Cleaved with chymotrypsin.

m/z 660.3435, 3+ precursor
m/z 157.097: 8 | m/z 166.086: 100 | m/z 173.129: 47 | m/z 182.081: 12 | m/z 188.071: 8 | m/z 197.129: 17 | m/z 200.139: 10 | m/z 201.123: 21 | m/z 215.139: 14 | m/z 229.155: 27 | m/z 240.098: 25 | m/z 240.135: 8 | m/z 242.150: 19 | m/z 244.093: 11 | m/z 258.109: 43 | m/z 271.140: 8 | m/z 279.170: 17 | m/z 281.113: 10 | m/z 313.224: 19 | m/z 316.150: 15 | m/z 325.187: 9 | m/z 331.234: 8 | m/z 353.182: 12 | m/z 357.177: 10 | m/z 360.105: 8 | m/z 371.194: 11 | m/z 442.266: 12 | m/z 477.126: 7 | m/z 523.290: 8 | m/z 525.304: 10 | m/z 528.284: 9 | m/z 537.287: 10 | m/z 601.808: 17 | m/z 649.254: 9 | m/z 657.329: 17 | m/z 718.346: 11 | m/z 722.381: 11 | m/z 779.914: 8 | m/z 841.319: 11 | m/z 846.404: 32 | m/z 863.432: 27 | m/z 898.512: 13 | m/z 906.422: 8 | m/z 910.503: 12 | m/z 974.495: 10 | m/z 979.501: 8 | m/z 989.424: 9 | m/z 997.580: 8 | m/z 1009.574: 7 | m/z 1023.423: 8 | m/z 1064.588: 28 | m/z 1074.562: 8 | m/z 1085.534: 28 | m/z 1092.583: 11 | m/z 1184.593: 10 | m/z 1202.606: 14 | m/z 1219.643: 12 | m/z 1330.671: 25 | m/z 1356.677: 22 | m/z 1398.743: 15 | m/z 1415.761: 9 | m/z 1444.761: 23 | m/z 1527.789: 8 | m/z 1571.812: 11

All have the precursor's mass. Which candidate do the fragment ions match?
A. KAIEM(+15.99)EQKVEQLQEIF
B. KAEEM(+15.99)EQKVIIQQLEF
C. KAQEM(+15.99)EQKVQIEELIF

A = KAIEM(+15.99)EQKVEQLQEIF. b and y ions matched to peaks: 14 for A, 6 for B and 3 for C.

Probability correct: 99%
Interpreted peaks: y1+ 166.086; b2+ 200.139; y2+ 279.170; b3+ 313.224; int EQL-H2O 353.182; int VEQ 357.177; int EQL 371.194; b4+ 442.266; b5-CH4SO+ 525.304; b9-H2O++ 528.284; b9++ 537.287; b10++ 601.808; b11-NH3++ 657.329; b6+ 718.346; b12++ 722.381; b7+ 846.404; b8-CH4SO+ 910.503; b8+ 974.495; b9-CH4SO+ 1009.574; b10-H2O+ 1184.593; b10+ 1202.606; b11+ 1330.671; b13+ 1571.812